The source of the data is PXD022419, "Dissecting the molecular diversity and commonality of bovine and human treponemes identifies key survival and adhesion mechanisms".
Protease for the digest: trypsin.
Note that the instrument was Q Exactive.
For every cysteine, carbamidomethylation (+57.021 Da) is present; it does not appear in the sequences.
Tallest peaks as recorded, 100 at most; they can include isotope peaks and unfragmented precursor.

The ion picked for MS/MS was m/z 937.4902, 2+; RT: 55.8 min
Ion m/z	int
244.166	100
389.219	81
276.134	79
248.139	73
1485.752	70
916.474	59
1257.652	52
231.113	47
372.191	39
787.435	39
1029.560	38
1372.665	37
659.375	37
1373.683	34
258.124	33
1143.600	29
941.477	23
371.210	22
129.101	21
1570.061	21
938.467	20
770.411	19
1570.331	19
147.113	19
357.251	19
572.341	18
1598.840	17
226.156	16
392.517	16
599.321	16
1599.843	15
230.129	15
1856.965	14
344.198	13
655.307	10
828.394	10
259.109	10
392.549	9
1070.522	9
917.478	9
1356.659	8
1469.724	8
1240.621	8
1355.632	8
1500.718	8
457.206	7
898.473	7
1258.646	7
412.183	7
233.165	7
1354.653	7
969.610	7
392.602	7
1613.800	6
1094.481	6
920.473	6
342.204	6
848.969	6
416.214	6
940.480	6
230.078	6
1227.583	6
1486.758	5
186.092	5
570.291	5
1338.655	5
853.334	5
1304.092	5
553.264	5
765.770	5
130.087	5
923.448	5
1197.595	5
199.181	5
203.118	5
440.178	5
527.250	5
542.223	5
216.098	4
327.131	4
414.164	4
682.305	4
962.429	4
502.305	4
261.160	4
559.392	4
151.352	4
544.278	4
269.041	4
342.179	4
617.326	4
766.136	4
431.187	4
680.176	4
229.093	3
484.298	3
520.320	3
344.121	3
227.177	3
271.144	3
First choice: QFILDNNLEQSSQLPK
Confidence: 0.99
Competing matches: none close
Intensity explained: 74%
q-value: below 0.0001
Matched peaks: 129.101 = y1-H2O | 130.087 = y1-NH3 | 147.113 = y1 | 199.181 = internal-IL-CO | 216.098 = internal-QS | 226.156 = y2-H2O | 227.177 = internal-IL | 229.093 = internal-NN | 230.078 = internal-DN | 233.165 = internal-FI-CO | 244.166 = y2 | 248.139 = a2 | 258.124 = b2-H2O | 259.109 = b2-NH3 | 261.160 = internal-FI | 276.134 = b2 | 342.179 = internal-NNL | 342.204 = internal-ILD | 344.121 = internal-DNN | 357.251 = y3 | 371.210 = b3-H2O | 372.191 = b3-NH3 | 389.219 = b3 | 416.214 = internal-SSQL | 431.187 = internal-QSSQ | 457.206 = internal-LDNN | 484.298 = b4-H2O | 502.305 = b4 | 572.341 = y5 | 599.321 = b5-H2O | 617.326 = b5 | 659.375 = y6 | 770.411 = y7-NH3 | 787.435 = y7 | 828.394 = b7-NH3 | 898.473 = y8-H2O | 916.474 = y8 | 917.478 = y8 M+1 | 940.480 = b8-H2O | 941.477 = b8-NH3 | 1029.560 = y9 | 1070.522 = b9-NH3 | 1143.600 = y10 | 1197.595 = b10-H2O | 1240.621 = y11-NH3 | 1257.652 = y11 | 1258.646 = y11 M+1 | 1354.653 = y12-H2O | 1355.632 = y12-NH3 | 1372.665 = y12 | 1485.752 = y13 | 1486.758 = y13 M+1 | 1598.840 = y14 | 1599.843 = y14 M+1